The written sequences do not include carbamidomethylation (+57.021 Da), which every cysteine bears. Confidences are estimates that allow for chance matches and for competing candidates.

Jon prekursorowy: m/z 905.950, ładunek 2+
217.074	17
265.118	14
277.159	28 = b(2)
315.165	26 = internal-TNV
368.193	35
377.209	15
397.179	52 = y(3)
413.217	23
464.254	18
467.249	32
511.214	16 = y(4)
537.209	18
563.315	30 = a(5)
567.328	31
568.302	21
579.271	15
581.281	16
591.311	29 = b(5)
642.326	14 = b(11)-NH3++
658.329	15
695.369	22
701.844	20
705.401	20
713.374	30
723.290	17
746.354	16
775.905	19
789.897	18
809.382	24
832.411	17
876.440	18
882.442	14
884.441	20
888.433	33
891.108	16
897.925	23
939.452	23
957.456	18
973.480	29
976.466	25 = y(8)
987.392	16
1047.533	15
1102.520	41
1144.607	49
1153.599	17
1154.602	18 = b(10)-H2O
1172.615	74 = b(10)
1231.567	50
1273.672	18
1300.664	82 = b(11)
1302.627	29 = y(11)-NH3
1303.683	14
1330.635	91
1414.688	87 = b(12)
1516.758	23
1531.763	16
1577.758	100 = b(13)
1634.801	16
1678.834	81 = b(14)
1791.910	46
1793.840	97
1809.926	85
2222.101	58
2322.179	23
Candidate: YLTNVLMHSLQNYTN
Confidence in the match: low, 50%
Runners-up: YLTNVIMHSLQNYTN [low, 50%]
Leucine and isoleucine cannot be told apart here.
Measured neutral mass: 1809.885 Da

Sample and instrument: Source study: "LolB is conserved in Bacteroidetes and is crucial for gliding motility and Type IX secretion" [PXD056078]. The origin of the sample is Flavobacterium johnsoniae. Outer membrane fractions of Flavobacterium johnsoniae wild type and lolA1 or lolB1 deletion strains grown in rich CYE medium were compared by label-free proteomics. The aim was to see which outer membrane proteins and lipoproteins, especially gliding and Type IX secretion components, depend on LolA1 and LolB1. Proteins were proteolysed with trypsin. Analysis was carried out on timsTOF Pro.